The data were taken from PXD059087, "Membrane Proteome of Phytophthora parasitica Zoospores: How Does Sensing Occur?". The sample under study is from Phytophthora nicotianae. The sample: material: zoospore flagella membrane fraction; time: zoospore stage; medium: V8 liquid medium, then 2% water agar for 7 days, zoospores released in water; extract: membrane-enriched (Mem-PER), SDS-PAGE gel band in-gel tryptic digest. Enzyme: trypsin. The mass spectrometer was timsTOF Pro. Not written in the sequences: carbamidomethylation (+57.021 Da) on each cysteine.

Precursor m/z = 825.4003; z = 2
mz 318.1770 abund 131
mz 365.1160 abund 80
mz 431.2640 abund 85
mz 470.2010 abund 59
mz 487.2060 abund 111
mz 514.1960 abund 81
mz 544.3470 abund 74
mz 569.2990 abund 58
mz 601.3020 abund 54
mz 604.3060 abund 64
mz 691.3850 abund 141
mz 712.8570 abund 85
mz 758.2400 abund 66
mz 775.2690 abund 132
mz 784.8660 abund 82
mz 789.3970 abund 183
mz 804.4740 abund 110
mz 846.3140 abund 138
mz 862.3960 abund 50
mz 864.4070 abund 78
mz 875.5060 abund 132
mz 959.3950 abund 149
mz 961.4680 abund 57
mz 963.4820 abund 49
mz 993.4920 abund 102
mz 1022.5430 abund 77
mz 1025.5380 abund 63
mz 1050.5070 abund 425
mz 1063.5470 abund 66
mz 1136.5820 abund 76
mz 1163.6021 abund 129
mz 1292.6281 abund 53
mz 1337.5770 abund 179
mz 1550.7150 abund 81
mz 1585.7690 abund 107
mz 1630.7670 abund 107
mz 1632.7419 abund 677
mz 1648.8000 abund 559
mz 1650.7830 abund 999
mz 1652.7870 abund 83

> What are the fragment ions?
mz,ion
318.1770,y3
431.2640,y4
514.1960,b5
544.3470,y5
691.3850,y6
712.8570,y13^2
758.2400,b7-17
775.2690,b7
804.4740,y7
846.3140,b8
875.5060,y8
959.3950,b9
1022.5430,y9
1136.5820,y10

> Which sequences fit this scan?
1) [Gln->pyro-Glu]-QNSNSNM[Oxidation]AIM[Oxidation]LIGNK: 90%
Likely also present: EVEEIGGFGQMTQPK, 2+, precursor 825.39. Ions: b4 487.2060, y7 789.3970, y9 993.4920, y10 1050.5070, y11 1163.6021